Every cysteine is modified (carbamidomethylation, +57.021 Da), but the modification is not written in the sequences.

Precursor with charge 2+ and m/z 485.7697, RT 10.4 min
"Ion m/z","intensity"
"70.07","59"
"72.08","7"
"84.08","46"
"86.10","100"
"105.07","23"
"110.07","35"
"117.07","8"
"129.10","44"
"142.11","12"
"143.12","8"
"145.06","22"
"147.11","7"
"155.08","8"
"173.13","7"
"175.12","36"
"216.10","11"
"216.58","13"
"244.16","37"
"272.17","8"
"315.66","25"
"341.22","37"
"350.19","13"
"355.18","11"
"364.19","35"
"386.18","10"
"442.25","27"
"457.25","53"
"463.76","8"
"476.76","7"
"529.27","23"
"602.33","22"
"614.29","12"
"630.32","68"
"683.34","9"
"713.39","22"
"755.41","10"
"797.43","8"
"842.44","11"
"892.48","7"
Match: SGIDRTPPK, probability 0.98
Modifications: none | Molecular formula: C41H71N13O14 | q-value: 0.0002 | From protein: Aldehyde dehydrogenase (Aldehyde dehydrogenase [NAD+]) (FRAAL2896, Q0RLR4) | Neutral mass: 969.525 Da | Stretches of unproven order: D4-R5
Peaks accounted for:
70.07: immonium P
84.08: immonium K-NH3
86.10: immonium L/I
117.07: a2
129.10: y1-H2O
145.06: b2
147.11: y1
244.16: y2
315.66: b6++
341.22: y3
355.18: b7-H2O++
364.19: b7++
442.25: y8++
476.76: prec-H2O++
529.27: b5
602.33: a6
630.32: b6
713.39: y6

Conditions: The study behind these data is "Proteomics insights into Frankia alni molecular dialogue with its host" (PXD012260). Organism(s): Frankia alni ACN14a. Experimental condition: strain: ACN14a. Protein digestion was performed with trypsin. MS instrument: Q Exactive.